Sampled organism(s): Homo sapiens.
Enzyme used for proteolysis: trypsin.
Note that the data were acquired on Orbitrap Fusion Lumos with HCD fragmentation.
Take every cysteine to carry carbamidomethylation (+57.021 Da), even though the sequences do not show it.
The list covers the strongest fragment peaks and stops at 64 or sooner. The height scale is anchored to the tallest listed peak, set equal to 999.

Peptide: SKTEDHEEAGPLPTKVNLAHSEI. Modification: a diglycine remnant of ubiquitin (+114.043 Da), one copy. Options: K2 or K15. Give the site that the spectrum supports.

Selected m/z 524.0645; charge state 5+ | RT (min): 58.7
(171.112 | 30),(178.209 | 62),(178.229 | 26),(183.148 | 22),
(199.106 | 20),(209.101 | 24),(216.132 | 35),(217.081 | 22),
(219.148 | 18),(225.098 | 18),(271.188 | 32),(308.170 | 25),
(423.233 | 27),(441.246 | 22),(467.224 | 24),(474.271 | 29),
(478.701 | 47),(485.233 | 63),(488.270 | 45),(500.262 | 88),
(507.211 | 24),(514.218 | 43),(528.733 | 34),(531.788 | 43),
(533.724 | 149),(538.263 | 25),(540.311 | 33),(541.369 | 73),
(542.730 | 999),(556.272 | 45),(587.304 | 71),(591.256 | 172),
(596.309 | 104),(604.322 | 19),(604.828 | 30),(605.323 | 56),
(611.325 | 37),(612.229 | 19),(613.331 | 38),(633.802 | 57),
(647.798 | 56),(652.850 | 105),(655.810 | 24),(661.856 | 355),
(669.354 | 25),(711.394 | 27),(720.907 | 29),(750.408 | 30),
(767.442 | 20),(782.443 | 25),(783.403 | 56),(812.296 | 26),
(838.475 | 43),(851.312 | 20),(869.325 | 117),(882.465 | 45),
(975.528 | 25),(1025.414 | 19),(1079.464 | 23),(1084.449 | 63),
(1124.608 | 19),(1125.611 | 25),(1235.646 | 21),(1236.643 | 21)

K15, not K2, is consistent with b10++ at 542.730, b11++ at 591.256 and y11++ at 661.856. The residue carrying it is K15: SKTEDHEEAGPLPTK[GG]VNLAHSEI.

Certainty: near certain
Fragment ions:
b10++	542.730
y11++	661.856
b11++	591.256
b10-H2O++	533.724
y11-H2O++	652.850
b10+	1084.449
y4+	485.233
b12++	647.798
y7+	783.403
b8++	478.701
y8+	882.465
y5+	556.272
b9++	514.218
y10++	613.331
b2+	216.132
int(PTK[GG]V)	540.311
int(PTK[GG]-H2O)	423.233
y9+ 13C	1125.611
y6+	669.354
y5-H2O+	538.263
y4-H2O+	467.224
int(AH)	209.101
int(SE)	217.081
int(PTK[GG])	441.246
int(PTK[GG]VNL)	767.442
b2-NH3+	199.106
y10-H2O++	604.322
y9+	1124.608
int(HS)	225.098